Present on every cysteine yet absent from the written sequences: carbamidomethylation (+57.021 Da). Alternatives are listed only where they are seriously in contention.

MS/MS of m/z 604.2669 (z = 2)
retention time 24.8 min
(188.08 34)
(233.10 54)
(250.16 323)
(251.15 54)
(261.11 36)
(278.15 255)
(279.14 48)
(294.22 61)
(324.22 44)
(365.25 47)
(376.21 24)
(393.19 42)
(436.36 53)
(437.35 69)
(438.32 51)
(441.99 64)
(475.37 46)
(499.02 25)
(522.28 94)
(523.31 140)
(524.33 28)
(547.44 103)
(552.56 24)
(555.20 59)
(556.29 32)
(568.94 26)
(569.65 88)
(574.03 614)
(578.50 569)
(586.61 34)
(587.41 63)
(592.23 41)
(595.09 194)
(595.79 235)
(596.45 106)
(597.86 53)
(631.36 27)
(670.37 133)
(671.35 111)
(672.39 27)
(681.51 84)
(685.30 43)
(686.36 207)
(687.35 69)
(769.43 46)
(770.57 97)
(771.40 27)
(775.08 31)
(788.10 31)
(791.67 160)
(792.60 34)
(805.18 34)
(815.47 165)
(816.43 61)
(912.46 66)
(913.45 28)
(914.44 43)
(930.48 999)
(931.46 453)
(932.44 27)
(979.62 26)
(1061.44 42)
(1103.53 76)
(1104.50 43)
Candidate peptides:
1. NYDEYSAAFK (99%)
Precursor mass error: -0.1 ppm; Explained intensity: 50%; Bonds covered: 8 of 9
Assigned peaks: a2 = 250.16; b2-NH3 = 261.11; b2 = 278.15; y2 = 294.22; b3-NH3 = 376.21; b3 = 393.19; y4 = 436.36; b4 = 522.28; y5 = 523.31; y5 M+1 = 524.33; y9++ = 547.44; precursor-H2O++ = 595.09; b5 = 685.30; y6 = 686.36; y6 M+1 = 687.35; y7 = 815.47; y7 M+1 = 816.43; y8-H2O = 912.46; b8 = 914.44; y8 = 930.48; y8 M+1 = 931.46; b9 = 1061.44

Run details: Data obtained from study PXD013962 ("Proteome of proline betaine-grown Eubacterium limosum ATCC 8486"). Sample from Eubacterium limosum. Protease for the digest: trypsin. Mass spectrometer used: Orbitrap Fusion. Fragment masses are of low resolution, good to about 0.5 m/z.